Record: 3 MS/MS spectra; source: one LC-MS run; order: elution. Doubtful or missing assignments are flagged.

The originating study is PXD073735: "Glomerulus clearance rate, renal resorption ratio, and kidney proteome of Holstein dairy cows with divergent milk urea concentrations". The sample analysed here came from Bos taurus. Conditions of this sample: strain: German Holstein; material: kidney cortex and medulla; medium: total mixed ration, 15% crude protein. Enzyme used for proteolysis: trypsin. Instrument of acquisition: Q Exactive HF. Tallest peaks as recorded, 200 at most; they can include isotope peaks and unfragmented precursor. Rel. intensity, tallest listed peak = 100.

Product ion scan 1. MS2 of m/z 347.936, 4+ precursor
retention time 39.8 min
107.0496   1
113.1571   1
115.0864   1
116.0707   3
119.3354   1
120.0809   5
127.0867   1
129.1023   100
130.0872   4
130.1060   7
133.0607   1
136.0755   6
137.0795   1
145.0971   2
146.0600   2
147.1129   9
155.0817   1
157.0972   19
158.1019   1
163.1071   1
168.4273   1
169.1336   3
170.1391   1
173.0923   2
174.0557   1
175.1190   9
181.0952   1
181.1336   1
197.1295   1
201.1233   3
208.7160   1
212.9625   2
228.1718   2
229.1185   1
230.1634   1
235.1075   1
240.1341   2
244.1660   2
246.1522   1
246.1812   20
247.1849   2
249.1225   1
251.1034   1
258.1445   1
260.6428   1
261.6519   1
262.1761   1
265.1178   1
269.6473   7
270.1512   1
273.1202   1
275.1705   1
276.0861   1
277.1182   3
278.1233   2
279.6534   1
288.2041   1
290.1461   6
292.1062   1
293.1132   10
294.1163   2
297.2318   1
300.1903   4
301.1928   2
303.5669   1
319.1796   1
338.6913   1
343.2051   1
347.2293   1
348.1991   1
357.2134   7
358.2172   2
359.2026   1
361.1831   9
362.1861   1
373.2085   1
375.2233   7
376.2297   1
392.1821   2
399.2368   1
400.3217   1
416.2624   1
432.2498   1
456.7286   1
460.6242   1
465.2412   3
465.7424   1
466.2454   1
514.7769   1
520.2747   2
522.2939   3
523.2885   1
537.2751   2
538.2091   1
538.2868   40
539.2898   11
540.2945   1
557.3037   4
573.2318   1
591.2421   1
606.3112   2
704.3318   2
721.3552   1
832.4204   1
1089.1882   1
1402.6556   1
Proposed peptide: KEW[+31.9898]DLKPVADR
Assignment confidence: 40%
Not ruled out: -
Observed mass: 1387.715 Da
What each peak is:
y1	175.1190
y3^2	181.0952
b2-H2O	240.1341
b2	258.1445
y2-NH3	273.1202
y2	290.1461
y6^2	343.2051
y3	361.1831
y3 13C	362.1861
b7-NH3^2	456.7286
b7^2	465.2412
b7^2 13C	465.7424
b7^2 13C2	466.2454
b8^2	514.7769
y5	557.3037
b4-H2O	573.2318
b4	591.2421
b5	704.3318
b6	832.4204

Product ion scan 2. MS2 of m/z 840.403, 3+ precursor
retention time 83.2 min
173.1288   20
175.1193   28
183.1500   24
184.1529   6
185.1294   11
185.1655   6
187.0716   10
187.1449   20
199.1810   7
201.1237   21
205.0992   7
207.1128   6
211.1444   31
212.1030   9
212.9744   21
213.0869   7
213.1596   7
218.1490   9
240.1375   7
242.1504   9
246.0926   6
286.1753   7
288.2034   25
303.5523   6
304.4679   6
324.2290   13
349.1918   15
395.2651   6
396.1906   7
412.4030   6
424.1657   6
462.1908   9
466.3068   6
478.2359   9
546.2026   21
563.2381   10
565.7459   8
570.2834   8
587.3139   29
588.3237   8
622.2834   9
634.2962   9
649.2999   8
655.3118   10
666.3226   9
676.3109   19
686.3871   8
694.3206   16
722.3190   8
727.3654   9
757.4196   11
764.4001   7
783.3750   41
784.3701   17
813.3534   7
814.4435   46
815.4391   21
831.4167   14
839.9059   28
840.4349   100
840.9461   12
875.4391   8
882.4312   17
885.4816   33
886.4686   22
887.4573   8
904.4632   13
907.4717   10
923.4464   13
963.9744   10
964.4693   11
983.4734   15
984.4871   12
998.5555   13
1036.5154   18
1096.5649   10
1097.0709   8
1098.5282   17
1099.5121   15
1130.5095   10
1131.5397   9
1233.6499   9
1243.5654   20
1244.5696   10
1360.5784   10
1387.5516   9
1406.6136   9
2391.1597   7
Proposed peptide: QMYTGIPIIAAN[+0.9840]M[+15.9949]DTVGTFEMAK
Assignment confidence: 50%
Not ruled out: QMYTGIPIIAANM[+15.9949]DTVGTFEMAK with an M+1 precursor - 35%
Deamidation and a 13C precursor both add about 1 Da.
Species: Bos taurus
Observed mass: 2518.187 Da
What each peak is for the leading candidate:
y2-NH3	201.1237
y2	218.1490
internal IPI	324.2290
y3	349.1918
internal PIIA	395.2651
internal PIIAA	466.3068
y4	478.2359
b5-H2O	563.2381
b6-H2O	676.3109
b6	694.3206
y7	783.3750
y8	882.4312
b8-H2O	886.4686
b8	904.4632
y9	983.4734
y10	1098.5282
y12	1360.5784
y22	2391.1597

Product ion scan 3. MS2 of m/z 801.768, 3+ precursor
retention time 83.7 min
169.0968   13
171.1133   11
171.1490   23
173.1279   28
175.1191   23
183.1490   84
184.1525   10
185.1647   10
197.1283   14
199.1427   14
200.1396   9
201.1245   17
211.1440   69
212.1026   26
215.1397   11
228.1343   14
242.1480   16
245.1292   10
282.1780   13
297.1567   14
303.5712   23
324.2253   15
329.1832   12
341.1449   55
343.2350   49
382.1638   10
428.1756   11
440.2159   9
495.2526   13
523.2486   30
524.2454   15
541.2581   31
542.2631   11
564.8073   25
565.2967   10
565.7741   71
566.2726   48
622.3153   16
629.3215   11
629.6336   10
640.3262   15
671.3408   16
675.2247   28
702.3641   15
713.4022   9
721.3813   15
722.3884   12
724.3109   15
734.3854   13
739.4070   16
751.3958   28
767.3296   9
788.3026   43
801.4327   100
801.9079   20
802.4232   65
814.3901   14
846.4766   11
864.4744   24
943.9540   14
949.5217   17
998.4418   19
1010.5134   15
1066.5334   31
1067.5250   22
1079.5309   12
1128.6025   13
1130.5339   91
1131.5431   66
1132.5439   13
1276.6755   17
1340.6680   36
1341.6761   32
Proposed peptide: VVPNESIPIIPIPDDM[+15.9949]EAIPVK with an M+1 precursor
Assignment confidence: 90%
Not ruled out: -
Calculated monoisotopic mass: 2401.2815 Da
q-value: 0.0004
Observed mass: 2402.282 Da (M+1 peak)
What each peak is:
a2	171.1490
b2	199.1427
internal AIP	282.1780
internal IPI	324.2253
internal PNE	341.1449
y3	343.2350
internal PNES	428.1756
internal VPNE	440.2159
internal PNESI	541.2581
internal PNESI 13C	542.2631
y10^2	565.7741
y10^2 13C	566.2726
y11^2	622.3153
internal PDDM[+15.9949]EA	675.2247
b7-H2O	721.3813
b7-H2O 13C	722.3884
b7	739.4070
parent^3	801.4327
b9	949.5217
y10-CH4SO	1066.5334
y10	1130.5339
y10 13C	1131.5431
y10 13C2	1132.5439
y12-CH4SO	1276.6755
y12	1340.6680
y12 13C	1341.6761